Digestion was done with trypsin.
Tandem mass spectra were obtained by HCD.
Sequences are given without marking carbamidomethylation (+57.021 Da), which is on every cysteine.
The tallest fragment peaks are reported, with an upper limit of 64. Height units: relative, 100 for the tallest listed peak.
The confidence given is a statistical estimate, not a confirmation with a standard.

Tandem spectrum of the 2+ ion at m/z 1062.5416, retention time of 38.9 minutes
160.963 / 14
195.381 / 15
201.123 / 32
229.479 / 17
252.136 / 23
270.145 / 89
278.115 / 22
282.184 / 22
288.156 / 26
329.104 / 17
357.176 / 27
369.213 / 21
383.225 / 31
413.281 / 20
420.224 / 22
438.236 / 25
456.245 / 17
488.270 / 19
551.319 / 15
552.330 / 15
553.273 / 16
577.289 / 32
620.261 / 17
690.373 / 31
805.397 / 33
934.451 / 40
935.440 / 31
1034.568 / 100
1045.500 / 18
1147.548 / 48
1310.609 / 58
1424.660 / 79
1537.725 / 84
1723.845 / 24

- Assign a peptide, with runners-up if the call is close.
  LSSLSVINYNVEDLSDDLK
Reliability: 0.99

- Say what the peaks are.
  b3-18 (270.145), y13 (1537.725), y12 (1424.660), y11 (1310.609), y10 (1147.548), y8 (934.451), y7 (805.397), y5 (577.289), b2 (201.123), b4-18 (383.225), y6 (690.373), b3 (288.156), y15 (1723.845), int. NY (278.115), b5 (488.270)

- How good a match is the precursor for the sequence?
  The theoretical value, m/z 1062.5390, yields a relative error of +2.5 ppm.

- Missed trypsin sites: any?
  It has none.